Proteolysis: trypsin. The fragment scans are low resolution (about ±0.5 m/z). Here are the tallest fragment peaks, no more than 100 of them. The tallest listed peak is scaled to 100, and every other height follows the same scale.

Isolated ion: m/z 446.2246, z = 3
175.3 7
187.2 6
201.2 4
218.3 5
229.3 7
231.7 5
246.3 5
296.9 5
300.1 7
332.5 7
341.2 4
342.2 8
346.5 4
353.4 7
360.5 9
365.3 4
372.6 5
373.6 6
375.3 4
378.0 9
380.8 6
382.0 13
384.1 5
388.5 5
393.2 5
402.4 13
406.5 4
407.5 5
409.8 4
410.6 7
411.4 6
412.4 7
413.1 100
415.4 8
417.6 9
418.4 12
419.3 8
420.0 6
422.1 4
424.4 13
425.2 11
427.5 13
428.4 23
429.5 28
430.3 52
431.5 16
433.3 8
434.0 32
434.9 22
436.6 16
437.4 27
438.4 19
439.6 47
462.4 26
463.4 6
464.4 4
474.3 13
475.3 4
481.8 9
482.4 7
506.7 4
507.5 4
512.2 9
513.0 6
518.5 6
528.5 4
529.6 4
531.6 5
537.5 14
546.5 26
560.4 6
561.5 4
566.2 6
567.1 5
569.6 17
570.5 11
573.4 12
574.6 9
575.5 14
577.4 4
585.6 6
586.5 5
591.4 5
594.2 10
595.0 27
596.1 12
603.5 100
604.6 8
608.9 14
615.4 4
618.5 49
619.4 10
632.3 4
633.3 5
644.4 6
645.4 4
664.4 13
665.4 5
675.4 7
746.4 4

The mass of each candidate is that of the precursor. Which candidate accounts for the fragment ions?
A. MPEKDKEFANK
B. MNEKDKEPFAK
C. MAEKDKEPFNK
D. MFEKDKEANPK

MNEKDKEPFAK, option B. Matching b and y ions: 6 for A, 18 for B, 6 for C and 4 for D.

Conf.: 0.99
Explained peaks: 360.5 y6++ | 417.6 y7++ | 462.4 y4 | 463.4 y4 isotope | 481.8 y8++ | 546.5 y9++ | 591.4 y5 | 603.5 y10++ | 746.4 b6